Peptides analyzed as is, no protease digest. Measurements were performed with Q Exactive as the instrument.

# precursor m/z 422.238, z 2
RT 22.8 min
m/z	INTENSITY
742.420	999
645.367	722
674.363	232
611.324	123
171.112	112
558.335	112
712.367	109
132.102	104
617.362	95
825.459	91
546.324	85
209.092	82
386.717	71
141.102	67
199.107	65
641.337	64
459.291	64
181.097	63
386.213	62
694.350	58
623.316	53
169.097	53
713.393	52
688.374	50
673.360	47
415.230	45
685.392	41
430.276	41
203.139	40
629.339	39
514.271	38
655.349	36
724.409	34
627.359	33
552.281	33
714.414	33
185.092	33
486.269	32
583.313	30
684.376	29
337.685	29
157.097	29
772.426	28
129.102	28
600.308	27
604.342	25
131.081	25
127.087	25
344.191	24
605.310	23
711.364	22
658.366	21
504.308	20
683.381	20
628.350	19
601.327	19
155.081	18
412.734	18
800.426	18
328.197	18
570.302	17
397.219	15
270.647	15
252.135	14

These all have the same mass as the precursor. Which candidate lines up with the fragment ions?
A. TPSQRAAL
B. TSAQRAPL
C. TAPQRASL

The answer is TPSQRAAL, option A. Tally of matched b and y ions: 10 for A, 4 for B and 3 for C.

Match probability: 0.99
Marked peaks:
ion	m/z
y1	132.102
y2	203.139
y4	430.276
y5	558.335
y6	645.367
y7	742.420
b2	199.107
b5	570.302
b6	641.337
b7	712.367
y6-H2O	627.359
y7-H2O	724.409
b2-H2O	181.097
b5-H2O	552.281
a2	171.112
a7	684.376
internal PS-CO	157.097
internal PS	185.092
internal PSQRAA	611.324